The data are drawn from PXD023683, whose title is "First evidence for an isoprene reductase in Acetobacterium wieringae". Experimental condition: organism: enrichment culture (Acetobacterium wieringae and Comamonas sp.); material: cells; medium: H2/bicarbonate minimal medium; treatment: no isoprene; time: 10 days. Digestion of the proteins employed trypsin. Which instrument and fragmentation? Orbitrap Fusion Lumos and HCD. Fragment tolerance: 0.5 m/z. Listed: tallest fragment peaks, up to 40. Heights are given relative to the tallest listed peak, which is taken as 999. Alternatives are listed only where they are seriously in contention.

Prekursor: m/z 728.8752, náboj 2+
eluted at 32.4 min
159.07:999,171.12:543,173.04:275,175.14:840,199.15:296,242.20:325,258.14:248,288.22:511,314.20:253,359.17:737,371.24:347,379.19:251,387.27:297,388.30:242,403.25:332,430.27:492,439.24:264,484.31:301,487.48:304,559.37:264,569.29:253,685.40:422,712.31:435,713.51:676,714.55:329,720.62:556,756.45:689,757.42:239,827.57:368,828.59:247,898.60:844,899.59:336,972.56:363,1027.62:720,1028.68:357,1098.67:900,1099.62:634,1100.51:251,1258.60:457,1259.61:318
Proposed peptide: [+43.0058]-EWAEANPEVLKK
Probability: 90%
Formula: C65H101N17O21 | Calculated monoisotopic mass: 1455.7358 Da | Matched intensity: 51% | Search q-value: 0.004 | Precursor neutral mass: 1455.736 Da
Peaks accounted for: imm(W) (159.07), y10 (1098.67), y8 (898.60), b2 (359.17), y9 (1027.62), y6 (713.51), y10 isotope (1099.62), b3 (430.27), y7 (827.57), y9 isotope (1028.68), y8 isotope (899.59), y6 isotope (714.55), y4 (487.48), b1 (173.04), b4 (559.37), y2-NH3 (258.14), y7 isotope (828.59), y3 (388.30)